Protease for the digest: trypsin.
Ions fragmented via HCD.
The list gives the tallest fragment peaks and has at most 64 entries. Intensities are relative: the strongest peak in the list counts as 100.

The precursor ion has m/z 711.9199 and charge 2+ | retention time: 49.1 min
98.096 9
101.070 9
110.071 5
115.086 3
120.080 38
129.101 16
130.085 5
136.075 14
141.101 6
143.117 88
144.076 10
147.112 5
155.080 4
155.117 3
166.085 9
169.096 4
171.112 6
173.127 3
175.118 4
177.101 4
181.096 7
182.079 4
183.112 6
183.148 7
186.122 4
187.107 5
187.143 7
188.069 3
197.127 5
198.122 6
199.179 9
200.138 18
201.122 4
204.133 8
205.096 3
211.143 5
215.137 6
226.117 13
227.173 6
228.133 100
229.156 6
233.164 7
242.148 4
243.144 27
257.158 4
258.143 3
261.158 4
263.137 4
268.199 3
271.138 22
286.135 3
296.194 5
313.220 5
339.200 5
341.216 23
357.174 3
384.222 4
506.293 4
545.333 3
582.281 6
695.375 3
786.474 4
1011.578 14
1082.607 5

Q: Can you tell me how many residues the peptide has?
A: The peptide is 13 residues long.

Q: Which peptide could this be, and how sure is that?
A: [+57.0215]-LGIAPQIQDLLGK [0.85]; or something unlisted [0.15]

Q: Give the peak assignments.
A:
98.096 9 ?
101.070 9 Q immonium
110.071 5 ?
115.086 3 ?
120.080 38 ?
129.101 16 y1-H2O
130.085 5 y1-NH3
136.075 14 ?
141.101 6 internal-AP-CO
143.117 88 a1
144.076 10 ?
147.112 5 y1
155.080 4 ?
155.117 3 ?
166.085 9 ?
169.096 4 internal-AP
171.112 6 b1
173.127 3 ?
175.118 4 ?
177.101 4 ?
181.096 7 ?
182.079 4 ?
183.112 6 ?
183.148 7 ?
186.122 4 y2-H2O
187.107 5 y2-NH3
187.143 7 ?
188.069 3 ?
197.127 5 ?
198.122 6 internal-PQ-CO
199.179 9 internal-LL-CO
200.138 18 a2
201.122 4 ?
204.133 8 y2
205.096 3 ?
211.143 5 ?
215.137 6 ?
226.117 13 internal-PQ
227.173 6 internal-LL
228.133 100 b2
229.156 6 ?
233.164 7 ?
242.148 4 internal-QI
243.144 27 ?
257.158 4 ?
258.143 3 ?
261.158 4 ?
263.137 4 ?
268.199 3 ?
271.138 22 ?
286.135 3 ?
296.194 5 ?
313.220 5 a3
339.200 5 internal-PQI
341.216 23 b3
357.174 3 internal-IQD
384.222 4 ?
506.293 4 y9++
545.333 3 ?
582.281 6 internal-PQIQD
695.375 3 ?
786.474 4 y7
1011.578 14 y9
1082.607 5 y10

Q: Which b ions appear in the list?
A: b1, b2 and b3.

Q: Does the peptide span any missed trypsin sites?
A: The peptide contains none.